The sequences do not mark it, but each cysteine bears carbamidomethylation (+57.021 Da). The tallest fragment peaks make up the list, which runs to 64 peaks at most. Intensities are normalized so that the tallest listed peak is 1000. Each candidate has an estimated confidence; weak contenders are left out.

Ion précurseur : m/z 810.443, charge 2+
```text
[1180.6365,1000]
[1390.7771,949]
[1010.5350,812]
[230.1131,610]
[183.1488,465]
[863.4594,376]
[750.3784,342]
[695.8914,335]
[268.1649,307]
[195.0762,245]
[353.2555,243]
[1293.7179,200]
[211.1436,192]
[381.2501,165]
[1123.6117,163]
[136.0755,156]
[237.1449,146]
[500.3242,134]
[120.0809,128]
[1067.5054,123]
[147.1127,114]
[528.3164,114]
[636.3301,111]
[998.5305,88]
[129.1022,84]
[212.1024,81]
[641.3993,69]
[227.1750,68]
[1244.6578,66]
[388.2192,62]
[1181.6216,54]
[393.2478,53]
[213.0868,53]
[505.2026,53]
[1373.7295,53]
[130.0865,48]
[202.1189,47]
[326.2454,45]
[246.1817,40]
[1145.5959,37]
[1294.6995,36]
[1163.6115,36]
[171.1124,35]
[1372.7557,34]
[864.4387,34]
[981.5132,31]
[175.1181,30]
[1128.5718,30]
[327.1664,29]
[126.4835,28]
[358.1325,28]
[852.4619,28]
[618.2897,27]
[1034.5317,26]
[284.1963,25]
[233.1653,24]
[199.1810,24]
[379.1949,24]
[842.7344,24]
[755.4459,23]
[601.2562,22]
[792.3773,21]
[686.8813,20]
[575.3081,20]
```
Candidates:
1. TQPLGLFINNEFVK [near certain]
Chemical formula: C76H118N18O21
Calculated monoisotopic mass: 1618.8719 Da
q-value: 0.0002
Source protein: aldehyde dehydrogenase (NAD(+)) (SMACR_06449, A0A8S8ZH80)
Neutral mass: 1618.871 Da
Assigned peaks: 120.0809 [immonium F] | 129.1022 [y1-H2O] | 130.0865 [y1-NH3] | 147.1127 [y1] | 171.1124 [internal LG] | 183.1488 [internal PL-CO] | 202.1189 [a2] | 211.1436 [internal PL] | 212.1024 [b2-H2O] | 213.0868 [b2-NH3] | 230.1131 [b2] | 246.1817 [y2] | 268.1649 [internal PLG] | 284.1963 [internal LGL] | 327.1664 [b3] | 358.1325 [internal NNE] | 381.2501 [internal PLGL] | 393.2478 [y3] | 505.2026 [internal NNEF] | 528.3164 [internal PLGLF] | 636.3301 [y5] | 641.3993 [internal PLGLFI] | 686.8813 [y12-H2O^2] | 695.8914 [y12^2] | 750.3784 [y6] | 863.4594 [y7] | 1010.5350 [y8] | 1123.6117 [y9] | 1163.6115 [y10-NH3] | 1180.6365 [y10] | 1293.7179 [y11] | 1372.7557 [y12-H2O] | 1373.7295 [y12-NH3] | 1390.7771 [y12]

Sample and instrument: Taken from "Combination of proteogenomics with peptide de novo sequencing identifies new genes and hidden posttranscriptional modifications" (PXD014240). The origin of the sample is Sordaria macrospora. Sample details: strain: R19027 (wild type); genotype: wild type; genome: PRJNA391581; material: mycelium; time: 7 days; medium: BMM liquid medium; method: trypsin digestion, pH 8. Proteolysis: trypsin.